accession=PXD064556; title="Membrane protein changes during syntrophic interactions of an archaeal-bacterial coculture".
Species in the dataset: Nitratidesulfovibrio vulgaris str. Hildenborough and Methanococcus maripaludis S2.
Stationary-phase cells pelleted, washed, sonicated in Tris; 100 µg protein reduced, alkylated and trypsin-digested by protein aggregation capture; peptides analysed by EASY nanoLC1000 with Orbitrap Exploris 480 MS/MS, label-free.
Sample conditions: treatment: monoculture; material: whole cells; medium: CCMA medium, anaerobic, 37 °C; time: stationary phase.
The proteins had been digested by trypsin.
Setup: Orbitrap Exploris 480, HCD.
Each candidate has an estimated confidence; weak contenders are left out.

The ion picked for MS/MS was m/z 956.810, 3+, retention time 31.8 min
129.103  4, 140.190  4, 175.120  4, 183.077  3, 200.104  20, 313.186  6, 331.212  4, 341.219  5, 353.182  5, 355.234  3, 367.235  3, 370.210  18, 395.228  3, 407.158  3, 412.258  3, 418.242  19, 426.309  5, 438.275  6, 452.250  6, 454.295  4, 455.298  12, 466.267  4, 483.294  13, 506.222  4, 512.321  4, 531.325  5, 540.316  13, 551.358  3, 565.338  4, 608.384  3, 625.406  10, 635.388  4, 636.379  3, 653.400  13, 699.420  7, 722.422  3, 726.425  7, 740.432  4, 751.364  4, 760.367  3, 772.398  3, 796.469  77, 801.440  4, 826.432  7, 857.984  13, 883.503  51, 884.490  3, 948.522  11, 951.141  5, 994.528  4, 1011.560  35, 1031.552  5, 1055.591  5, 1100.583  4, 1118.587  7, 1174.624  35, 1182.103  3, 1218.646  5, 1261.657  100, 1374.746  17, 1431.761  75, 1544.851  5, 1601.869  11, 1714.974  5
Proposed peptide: EYNVLKENDALETMYSEIGSKHAVK
P(correct): 0.90
Other possibilities: none in contention
Modifications: none | Calculated monoisotopic mass: 2867.4011 Da | Species: Methanococcus maripaludis | Order taken from the database: E1-N3, L5-T13, S16-I18, G19-K25
Fragment annotation: 129.103 = y1-H2O; 407.158 = b3; 506.222 = b4; 565.338 = y5-NH3; 726.425 = y7; 751.364 = b13-H2O^2; 760.367 = b13^2; 951.141 = precursor-NH3^3; 1055.591 = y10; 1182.103 = y21^2; 1218.646 = y11
Apparently also in the isolation window: AQLGIGISYQSPPAISGVR (2+), giving 175.120 = y1; 200.104 = b2; 313.186 = b3; 370.210 = b4; 418.242 = y4; 483.294 = b5; 531.325 = y5; 540.316 = b6; 653.400 = b7; 740.432 = b8; 796.469 = y8; 883.503 = y9; 1011.560 = y10; 1031.552 = b10; 1118.587 = b11; 1174.624 = y11; 1261.657 = y12; 1374.746 = y13; 1431.761 = y14; 1544.851 = y15; 1601.869 = y16